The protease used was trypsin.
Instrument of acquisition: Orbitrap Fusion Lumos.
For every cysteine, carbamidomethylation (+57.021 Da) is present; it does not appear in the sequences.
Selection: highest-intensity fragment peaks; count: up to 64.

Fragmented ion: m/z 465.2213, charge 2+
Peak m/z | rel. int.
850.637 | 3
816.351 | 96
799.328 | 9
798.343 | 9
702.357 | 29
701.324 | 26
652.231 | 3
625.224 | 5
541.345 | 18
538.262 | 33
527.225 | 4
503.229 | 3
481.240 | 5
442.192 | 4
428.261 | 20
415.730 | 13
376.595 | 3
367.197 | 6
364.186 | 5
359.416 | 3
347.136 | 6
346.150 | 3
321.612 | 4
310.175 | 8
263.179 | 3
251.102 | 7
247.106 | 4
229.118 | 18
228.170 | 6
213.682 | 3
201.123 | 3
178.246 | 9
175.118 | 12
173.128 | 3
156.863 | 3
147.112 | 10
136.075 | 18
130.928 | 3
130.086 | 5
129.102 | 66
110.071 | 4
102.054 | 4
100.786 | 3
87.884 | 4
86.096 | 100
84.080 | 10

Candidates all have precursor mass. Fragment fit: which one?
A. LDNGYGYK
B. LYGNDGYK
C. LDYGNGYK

Candidate C. Ion types: b and y; matched: 6 for A, 4 for B and 8 for C.

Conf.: 0.99
Annotated peaks: 84.080: immonium K-17, 86.096: immonium L/I, 129.102: y1-18, 130.086: y1-17, 136.075: immonium Y, 147.112: y1, 201.123: a2, 229.118: b2, 310.175: y2, 364.186: a3, 367.197: y3, 481.240: y4, 538.262: y5, 701.324: y6, 798.343: y7-18, 799.328: y7-17, 816.351: y7